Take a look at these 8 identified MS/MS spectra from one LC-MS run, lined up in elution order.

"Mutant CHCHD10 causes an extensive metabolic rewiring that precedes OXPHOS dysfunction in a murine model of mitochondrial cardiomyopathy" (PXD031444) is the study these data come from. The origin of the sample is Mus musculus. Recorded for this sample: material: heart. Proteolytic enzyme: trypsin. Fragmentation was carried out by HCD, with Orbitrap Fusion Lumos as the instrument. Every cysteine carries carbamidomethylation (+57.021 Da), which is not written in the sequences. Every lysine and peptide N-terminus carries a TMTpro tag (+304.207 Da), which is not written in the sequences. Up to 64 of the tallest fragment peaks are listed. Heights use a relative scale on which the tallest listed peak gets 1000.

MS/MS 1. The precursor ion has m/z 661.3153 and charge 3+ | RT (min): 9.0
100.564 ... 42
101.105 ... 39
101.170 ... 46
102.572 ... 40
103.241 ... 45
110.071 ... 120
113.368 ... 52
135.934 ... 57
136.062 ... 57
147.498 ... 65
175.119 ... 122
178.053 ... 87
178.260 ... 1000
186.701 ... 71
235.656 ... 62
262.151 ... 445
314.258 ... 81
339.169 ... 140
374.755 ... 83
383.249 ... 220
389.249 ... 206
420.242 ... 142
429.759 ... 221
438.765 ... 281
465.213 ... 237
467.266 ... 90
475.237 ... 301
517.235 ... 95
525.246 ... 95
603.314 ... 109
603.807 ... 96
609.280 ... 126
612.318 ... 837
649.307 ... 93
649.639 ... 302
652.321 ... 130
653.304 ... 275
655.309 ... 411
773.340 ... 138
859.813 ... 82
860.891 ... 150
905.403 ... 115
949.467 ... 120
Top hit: DGGSRGDSPGDSRGDSR (strong)
Elemental formula: C69[13C]7H125N27[15N]2O33; Calculated monoisotopic mass: 1980.9170 Da; Explained intensity: 31%; Stretches of unproven order: G2-D7, S8-D11, S12-D15
Annotated peaks: 175.119 y1 | 262.151 y2 | 339.169 y6++ | 517.235 y10++ | 420.242 b1 | 949.467 b7 | 475.237 b7++ | 653.304 b11++ | 860.891 b15++ | 773.340 y16-NH3++ | 655.309 p-H2O+++

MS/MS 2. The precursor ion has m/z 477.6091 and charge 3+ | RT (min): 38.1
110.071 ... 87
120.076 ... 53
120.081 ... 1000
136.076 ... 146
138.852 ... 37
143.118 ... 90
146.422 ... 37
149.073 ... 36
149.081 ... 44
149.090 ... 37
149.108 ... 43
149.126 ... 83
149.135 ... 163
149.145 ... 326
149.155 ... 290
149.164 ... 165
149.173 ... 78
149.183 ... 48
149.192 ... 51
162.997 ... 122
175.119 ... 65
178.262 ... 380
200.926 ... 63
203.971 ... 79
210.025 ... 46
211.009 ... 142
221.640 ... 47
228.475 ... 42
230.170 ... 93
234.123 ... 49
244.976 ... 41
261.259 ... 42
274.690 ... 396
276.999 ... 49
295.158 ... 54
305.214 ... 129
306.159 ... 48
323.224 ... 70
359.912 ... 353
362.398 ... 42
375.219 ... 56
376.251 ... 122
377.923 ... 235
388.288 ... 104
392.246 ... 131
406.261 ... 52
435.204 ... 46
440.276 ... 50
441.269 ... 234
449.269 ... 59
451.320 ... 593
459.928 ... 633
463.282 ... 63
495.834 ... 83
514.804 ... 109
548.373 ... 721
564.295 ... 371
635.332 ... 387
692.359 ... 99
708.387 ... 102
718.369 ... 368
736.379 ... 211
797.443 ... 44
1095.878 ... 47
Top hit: SGDATFPK (very strong)
Elemental formula: C52[13C]14H105N11[15N]4O19; Calculated monoisotopic mass: 1429.8062 Da; Explained intensity: 44%; Stretches of unproven order: none
Annotated peaks: 451.320 y1 | 548.373 y2 | 274.690 y2++ | 392.246 b1 | 449.269 b2 | 564.295 b3 | 635.332 b4 | 736.379 b5 | 718.369 b5-H2O | 708.387 a5 | 120.081 immonium F | 305.214 cleaved tag

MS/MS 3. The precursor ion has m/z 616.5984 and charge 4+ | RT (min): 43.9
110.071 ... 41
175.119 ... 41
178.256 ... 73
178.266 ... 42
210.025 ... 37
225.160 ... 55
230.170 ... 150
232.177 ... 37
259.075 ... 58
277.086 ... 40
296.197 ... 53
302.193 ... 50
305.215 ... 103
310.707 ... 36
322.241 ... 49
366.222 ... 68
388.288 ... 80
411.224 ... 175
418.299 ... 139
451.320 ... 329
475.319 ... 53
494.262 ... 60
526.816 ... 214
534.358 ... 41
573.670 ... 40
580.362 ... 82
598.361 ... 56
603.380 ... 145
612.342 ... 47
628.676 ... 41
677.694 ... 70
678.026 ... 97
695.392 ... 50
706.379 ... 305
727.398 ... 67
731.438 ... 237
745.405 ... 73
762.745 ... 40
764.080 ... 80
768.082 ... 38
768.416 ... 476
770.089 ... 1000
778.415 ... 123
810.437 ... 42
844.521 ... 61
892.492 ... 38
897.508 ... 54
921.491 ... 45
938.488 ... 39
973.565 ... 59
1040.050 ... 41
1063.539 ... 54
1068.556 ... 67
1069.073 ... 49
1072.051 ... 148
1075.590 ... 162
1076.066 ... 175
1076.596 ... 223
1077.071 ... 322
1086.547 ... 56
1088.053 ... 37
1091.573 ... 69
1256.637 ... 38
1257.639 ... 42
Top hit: EKADWSSLSRDEK (strong)
Elemental formula: C89[13C]21H178N22[15N]6O34; Calculated monoisotopic mass: 2462.3587 Da; Explained intensity: 18%; Source protein: Cytochrome c oxidase subunit 4 isoform 1, mitochondrial (Cox4i1, P19783); Species: Mus musculus; Stretches of unproven order: E1-D4, W5-R10
Annotated peaks: 451.320 y1 | 580.362 y2 | 695.392 y3 | 706.379 y9++ | 526.816 b4++ | 628.676 b11+++ | 921.491 y5-NH3 | 612.342 p-NH3++++ | 305.215 cleaved tag
Probable second peptide in the scan: IGQQIEM[Oxidation]EM[Oxidation]K/3 at m/z 616.34, with 475.319 b2 | 603.380 b3 | 727.398 y3 | 731.438 b4 | 844.521 b5 | 973.565 b6

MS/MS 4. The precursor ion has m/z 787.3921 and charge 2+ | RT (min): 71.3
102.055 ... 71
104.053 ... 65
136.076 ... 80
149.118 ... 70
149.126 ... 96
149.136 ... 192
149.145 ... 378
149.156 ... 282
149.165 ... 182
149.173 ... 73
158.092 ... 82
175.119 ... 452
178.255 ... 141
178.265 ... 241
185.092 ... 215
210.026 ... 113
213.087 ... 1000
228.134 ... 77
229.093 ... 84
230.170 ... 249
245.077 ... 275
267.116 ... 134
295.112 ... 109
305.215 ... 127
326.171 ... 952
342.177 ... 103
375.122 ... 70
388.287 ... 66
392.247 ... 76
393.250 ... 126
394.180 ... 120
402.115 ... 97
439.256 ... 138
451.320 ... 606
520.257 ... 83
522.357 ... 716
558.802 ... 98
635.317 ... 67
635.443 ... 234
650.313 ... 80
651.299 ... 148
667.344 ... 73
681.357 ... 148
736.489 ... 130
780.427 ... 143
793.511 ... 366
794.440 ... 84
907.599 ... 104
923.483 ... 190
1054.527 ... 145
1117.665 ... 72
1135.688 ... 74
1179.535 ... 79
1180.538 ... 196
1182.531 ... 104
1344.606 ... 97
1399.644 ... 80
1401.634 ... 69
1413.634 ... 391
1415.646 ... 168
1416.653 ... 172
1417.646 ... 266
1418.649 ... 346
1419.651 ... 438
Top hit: STGMIEMVMDR (strong)
Elemental formula: C58[13C]7H113N15[15N]2O21S3; Calculated monoisotopic mass: 1572.7635 Da; Explained intensity: 14%; Source protein: Myomesin 2 (Myom2, Q14BI5); Species: Mus musculus; Stretches of unproven order: T2-M4, V8-D10
Annotated peaks: 175.119 y1 | 520.257 y4 | 651.299 y5 | 1182.531 y10 | 392.247 b1 | 681.357 b4 | 794.440 b5 | 923.483 b6 | 1054.527 b7 | 158.092 y1-NH3 | 102.055 immonium E | 104.053 immonium M | 305.215 cleaved tag

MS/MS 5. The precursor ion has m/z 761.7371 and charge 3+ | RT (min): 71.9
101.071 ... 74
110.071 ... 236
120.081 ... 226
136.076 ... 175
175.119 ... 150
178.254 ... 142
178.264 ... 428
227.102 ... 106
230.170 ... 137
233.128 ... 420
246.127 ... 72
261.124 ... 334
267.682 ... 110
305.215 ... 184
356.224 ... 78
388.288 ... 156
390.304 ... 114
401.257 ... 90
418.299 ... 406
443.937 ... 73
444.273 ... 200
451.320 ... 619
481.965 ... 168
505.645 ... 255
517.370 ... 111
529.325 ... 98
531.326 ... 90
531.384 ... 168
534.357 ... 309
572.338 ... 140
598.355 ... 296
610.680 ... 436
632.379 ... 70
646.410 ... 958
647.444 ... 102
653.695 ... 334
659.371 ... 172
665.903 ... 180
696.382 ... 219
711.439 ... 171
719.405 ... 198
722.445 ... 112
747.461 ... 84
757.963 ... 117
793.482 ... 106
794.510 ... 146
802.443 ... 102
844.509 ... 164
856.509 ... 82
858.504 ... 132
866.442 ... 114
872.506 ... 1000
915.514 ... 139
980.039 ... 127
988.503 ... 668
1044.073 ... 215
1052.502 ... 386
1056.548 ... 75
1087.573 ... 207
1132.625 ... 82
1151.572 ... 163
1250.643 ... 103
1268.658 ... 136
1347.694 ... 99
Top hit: LLDPEPYVGEM[Oxidation]STATLAR (very strong)
Elemental formula: C94[13C]7H164N22[15N]2O33S; Calculated monoisotopic mass: 2282.1789 Da; Explained intensity: 41%; Source protein: Cullin-associated NEDD8-dissociated protein 2 (Cand2, Q6ZQ73); Species: Mus musculus; Stretches of unproven order: P4-E5, P6-Y7, G9-E10, A14-A17
Annotated peaks: 175.119 y1 | 531.326 y5 | 632.379 y6 | 719.405 y7 | 866.442 y8 | 1052.502 y10 | 1151.572 y11 | 418.299 b1 | 531.384 b2 | 646.410 b3 | 872.506 b5 | 1132.625 b7 | 802.443 y8-CH4SO | 988.503 y10-CH4SO | 1087.573 y11-CH4SO | 1250.643 y12-CH4SO | 1347.694 y13-CH4SO | 390.304 a1 | 844.509 a5 | 136.076 immonium Y | 305.215 cleaved tag

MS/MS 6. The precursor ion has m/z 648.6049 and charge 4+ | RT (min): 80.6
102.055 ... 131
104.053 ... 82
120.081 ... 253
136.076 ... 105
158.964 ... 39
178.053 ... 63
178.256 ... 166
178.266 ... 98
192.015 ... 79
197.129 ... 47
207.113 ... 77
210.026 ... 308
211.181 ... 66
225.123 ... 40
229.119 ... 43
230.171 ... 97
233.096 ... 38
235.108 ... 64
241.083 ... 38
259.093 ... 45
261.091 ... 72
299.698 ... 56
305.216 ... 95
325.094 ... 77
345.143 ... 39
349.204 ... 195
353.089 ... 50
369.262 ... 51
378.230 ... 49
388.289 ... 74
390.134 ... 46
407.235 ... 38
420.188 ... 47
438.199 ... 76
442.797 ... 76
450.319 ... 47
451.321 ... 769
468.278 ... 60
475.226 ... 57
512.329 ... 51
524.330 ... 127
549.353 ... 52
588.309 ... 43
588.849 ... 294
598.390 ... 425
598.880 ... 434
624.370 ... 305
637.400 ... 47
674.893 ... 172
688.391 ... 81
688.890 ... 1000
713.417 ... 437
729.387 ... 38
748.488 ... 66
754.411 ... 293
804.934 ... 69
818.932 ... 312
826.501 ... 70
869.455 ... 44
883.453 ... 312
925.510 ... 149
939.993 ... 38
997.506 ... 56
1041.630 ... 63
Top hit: KFYEAEMEELDFK (very strong)
Elemental formula: C101[13C]21H186N18[15N]6O34S; Calculated monoisotopic mass: 2590.3811 Da; Explained intensity: 63%; Stretches of unproven order: none
Annotated peaks: 451.321 y1 | 598.390 y2 | 299.698 y2++ | 713.417 y3 | 826.501 y4 | 369.262 b1++ | 442.797 b2++ | 524.330 b3++ | 588.849 b4++ | 624.370 b5++ | 688.890 b6++ | 754.411 b7++ | 818.932 b8++ | 883.453 b9++ | 939.993 b10++ | 997.506 b11++ | 229.119 int. LD | 233.096 int. EM-CO | 241.083 int. EE-H2O | 259.093 int. EE | 261.091 int. EM | 390.134 int. EME | 102.055 immonium E | 104.053 immonium M | 120.081 immonium F | 136.076 immonium Y | 305.216 cleaved tag

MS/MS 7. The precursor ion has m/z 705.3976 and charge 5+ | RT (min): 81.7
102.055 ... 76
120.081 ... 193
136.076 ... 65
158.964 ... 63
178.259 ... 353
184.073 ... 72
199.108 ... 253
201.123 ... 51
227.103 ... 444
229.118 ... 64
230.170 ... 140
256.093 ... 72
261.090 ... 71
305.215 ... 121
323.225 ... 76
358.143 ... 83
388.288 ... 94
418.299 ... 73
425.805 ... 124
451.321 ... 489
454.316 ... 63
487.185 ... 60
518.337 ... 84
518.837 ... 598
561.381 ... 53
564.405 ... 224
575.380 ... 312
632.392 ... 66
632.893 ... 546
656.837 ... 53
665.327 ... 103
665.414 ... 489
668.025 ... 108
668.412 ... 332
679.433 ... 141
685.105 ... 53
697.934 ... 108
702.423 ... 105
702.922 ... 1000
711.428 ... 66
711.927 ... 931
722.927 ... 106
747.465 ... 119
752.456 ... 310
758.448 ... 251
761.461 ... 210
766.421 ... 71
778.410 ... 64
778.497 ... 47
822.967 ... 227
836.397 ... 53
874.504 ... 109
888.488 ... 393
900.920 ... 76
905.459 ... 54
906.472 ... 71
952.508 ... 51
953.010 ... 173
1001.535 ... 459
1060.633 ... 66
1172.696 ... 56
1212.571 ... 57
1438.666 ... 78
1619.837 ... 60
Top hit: LKGEIDASVPEMEADLRGPQVDIK (very strong)
Elemental formula: C136[13C]21H263N33[15N]6O48S; Calculated monoisotopic mass: 3521.9585 Da; Explained intensity: 77%; Source protein: AHNAK nucleoprotein (Ahnak, E9Q616); Species: Mus musculus; Stretches of unproven order: L16-R17, G18-Q20
Annotated peaks: 451.321 y1 | 564.405 y2 | 679.433 y3 | 778.497 y4 | 1060.633 y7 | 665.414 y9++ | 722.927 y10++ | 758.448 y11++ | 822.967 y12++ | 888.488 y13++ | 953.010 y14++ | 1001.535 y15++ | 668.025 y15+++ | 418.299 b1 | 425.805 b2++ | 454.316 b3++ | 518.837 b4++ | 575.380 b5++ | 632.893 b6++ | 668.412 b7++ | 711.927 b8++ | 761.461 b9++ | 874.504 b11++ | 702.922 b8-H2O++ | 752.456 b9-H2O++ | 199.108 int. PE-CO | 201.123 int. ID-CO | 227.103 int. PE | 229.118 int. ID | 261.090 int. EM | 358.143 int. PEM | 487.185 int. PEME | 102.055 immonium E | 305.215 cleaved tag

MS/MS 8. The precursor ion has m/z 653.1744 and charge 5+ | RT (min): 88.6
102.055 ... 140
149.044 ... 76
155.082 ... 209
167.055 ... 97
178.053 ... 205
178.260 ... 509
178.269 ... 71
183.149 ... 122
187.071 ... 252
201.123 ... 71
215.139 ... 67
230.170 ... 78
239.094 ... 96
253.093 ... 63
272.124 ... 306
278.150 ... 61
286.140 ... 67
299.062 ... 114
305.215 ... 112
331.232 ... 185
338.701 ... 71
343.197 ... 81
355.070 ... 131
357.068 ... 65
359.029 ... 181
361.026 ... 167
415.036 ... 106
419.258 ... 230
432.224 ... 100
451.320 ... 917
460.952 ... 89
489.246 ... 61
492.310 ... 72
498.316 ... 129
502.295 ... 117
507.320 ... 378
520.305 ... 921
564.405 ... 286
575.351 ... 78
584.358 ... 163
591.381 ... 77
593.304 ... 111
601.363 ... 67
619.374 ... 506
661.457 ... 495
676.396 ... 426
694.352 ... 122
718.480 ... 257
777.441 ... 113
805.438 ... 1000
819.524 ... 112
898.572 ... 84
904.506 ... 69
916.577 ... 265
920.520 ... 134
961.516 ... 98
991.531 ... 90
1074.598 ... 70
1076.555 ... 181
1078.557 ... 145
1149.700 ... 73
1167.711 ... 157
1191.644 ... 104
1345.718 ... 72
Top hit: NTVGEVGDVITIQVHDIPGPPTGPIK (very strong)
Elemental formula: C134[13C]14H243N33[15N]4O44; Calculated monoisotopic mass: 3260.8266 Da; Explained intensity: 73%; Source protein: Titin (Ttn, A2ASS6); Species: Mus musculus; Stretches of unproven order: G7-D8, V9-D16, P18-G19
Annotated peaks: 451.320 y1 | 564.405 y2 | 661.457 y3 | 331.232 y3++ | 718.480 y4 | 819.524 y5 | 916.577 y6 | 507.320 y7++ | 1167.711 y9 | 584.358 y9++ | 419.258 b1 | 520.305 b2 | 619.374 b3 | 676.396 b4 | 805.438 b5 | 904.506 b6 | 1076.555 b8 | 991.531 b16++ | 898.572 y6-H2O | 498.316 y7-H2O++ | 1149.700 y9-H2O | 575.351 y9-H2O++ | 502.295 b2-H2O | 601.363 b3-H2O | 492.310 a2 | 591.381 a3 | 777.441 a5 | 155.082 int. PG | 187.071 int. GE | 201.123 int. TV | 215.139 int. IT | 253.093 int. HD | 272.124 int. VGD | 286.140 int. VGE | 343.197 int. TIQ | 102.055 immonium E | 305.215 cleaved tag